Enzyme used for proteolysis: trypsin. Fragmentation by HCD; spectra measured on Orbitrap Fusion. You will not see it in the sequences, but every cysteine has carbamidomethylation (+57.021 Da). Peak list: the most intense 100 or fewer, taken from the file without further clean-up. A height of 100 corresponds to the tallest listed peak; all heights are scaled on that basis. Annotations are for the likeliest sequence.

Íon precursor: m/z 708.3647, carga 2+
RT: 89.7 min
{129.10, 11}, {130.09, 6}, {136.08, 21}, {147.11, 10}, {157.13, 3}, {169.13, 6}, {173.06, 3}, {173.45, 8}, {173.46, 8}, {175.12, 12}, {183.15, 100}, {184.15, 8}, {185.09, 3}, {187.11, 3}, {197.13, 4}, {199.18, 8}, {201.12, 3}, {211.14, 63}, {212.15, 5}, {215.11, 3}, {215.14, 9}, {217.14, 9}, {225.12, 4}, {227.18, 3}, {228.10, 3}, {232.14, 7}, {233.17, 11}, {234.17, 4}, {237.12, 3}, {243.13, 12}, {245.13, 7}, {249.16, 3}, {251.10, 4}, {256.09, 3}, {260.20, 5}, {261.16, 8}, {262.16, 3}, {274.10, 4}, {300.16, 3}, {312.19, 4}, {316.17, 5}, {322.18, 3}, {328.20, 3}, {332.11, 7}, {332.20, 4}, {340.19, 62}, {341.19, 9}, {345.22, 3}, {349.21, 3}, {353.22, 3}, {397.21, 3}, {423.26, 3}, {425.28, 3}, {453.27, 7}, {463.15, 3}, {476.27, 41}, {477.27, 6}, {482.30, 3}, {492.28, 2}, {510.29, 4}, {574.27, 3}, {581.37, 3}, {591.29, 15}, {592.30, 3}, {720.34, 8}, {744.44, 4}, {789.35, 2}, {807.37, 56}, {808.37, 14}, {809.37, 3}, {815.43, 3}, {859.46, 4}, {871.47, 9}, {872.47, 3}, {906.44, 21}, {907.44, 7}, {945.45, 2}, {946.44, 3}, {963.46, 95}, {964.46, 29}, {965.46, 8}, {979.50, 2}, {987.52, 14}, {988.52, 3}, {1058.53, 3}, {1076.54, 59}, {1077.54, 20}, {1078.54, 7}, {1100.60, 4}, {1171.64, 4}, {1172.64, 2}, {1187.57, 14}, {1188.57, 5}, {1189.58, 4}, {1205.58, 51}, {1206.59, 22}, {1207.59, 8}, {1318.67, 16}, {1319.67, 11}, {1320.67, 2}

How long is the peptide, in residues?
13 residues long.

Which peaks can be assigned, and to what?
175.12 (y1 +R), 232.14 (y2 +G), 345.22 (y3 +I), 476.27 (y4 +M), 591.29 (y5 +D), 720.34 (y6 +E), 807.37 (y7 +S), 906.44 (y8 +V), 963.46 (y9 +G), 1076.54 (y10 +L), 1205.58 (y11 +E), 1318.67 (y12 +L), 211.14 (b2 +PL), 340.19 (b3 +E), 453.27 (b4 +L), 510.29 (b5 +G), 215.11 (y2-17), 328.20 (y3-17), 574.27 (y5-17), 789.35 (y7-18), 945.45 (y9-18), 1058.53 (y10-18), 1187.57 (y11-18), 322.18 (b3-18), 492.28 (b5-18), 183.15 (a2), 312.19 (a3), 425.28 (a4), 482.30 (a5), 187.11 (internal-VS), 215.14 (internal-LE-28), 217.14 (internal-MI-28), 225.12 (internal-LE-18), 243.13 (internal-LE), 245.13 (internal-MI), 300.16 (internal-ELG), 332.11 (internal-SED), 463.15 (internal-SEDM), 184.15 (a2+i), 212.15 (b2+i), 341.19 (b3+i), 477.27 (y4+i), 592.30 (y5+i), 808.37 (y7+i), 809.37 (y7+2i), 907.44 (y8+i), 964.46 (y9+i), 965.46 (y9+2i), 1077.54 (y10+i), 1078.54 (y10+2i), 1188.57 (y11-18+i), 1189.58 (y11-18+2i), 1206.59 (y11+i), 1207.59 (y11+2i), 1319.67 (y12+i), 1320.67 (y12+2i)

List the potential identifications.
#1 PLELGVSEDMIGR, probability 0.99

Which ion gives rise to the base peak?
The identity of the m/z 183.15 peak is a2: the first 2 residues (PL), charge 1+, minus CO.

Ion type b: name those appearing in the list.
b2, b3, b4 and b5.

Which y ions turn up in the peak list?
y1, y2, y3, y4, y5, y6, y7, y8, y9, y10, y11 and y12.

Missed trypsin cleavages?
No site was missed.